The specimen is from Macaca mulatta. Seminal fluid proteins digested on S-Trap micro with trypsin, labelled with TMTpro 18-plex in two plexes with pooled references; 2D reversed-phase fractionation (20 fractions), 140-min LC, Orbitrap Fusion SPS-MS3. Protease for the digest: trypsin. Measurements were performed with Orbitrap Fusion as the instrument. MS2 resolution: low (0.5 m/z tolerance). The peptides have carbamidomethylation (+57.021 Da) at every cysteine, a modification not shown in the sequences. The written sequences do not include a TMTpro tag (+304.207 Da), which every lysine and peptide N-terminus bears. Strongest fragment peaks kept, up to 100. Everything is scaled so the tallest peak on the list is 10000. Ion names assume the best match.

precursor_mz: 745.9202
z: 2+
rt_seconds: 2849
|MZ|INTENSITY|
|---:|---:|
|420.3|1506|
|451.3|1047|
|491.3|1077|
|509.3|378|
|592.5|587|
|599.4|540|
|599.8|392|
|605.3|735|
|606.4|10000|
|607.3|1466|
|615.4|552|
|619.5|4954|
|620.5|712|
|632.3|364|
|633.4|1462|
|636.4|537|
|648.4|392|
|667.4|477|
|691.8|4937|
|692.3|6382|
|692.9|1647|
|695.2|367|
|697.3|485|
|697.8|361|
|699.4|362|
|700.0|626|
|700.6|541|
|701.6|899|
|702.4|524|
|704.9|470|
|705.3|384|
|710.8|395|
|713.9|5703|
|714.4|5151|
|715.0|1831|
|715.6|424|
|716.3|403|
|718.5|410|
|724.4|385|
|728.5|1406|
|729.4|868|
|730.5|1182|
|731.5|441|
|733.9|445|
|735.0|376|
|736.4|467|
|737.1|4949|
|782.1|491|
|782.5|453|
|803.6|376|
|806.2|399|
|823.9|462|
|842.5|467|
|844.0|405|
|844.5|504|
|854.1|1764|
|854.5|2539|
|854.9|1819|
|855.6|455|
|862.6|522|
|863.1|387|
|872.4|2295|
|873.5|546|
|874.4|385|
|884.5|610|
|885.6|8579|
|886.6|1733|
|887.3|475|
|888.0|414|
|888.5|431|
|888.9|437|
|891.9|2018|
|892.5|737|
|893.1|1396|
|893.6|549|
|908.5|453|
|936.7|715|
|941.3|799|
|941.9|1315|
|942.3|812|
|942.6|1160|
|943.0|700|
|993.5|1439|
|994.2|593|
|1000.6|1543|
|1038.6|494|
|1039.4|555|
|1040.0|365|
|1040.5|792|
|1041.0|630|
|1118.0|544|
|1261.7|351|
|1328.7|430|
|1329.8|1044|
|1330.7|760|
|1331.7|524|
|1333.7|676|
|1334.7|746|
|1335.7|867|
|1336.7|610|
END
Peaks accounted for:
  451.3 y1
  491.3 b1
  606.4 b2
  607.3 b2 13C
  619.5 y3
  620.5 y3 13C
  730.5 y4-H2O
  737.1 precursor-H2O 2+
  844.5 a4
  854.5 b4-H2O
  872.4 b4
  873.5 b4 13C
  885.6 y5
  886.6 y5 13C
  1000.6 y6
  1040.5 b6
Putative IDs:
  WDHEPAK (0.75)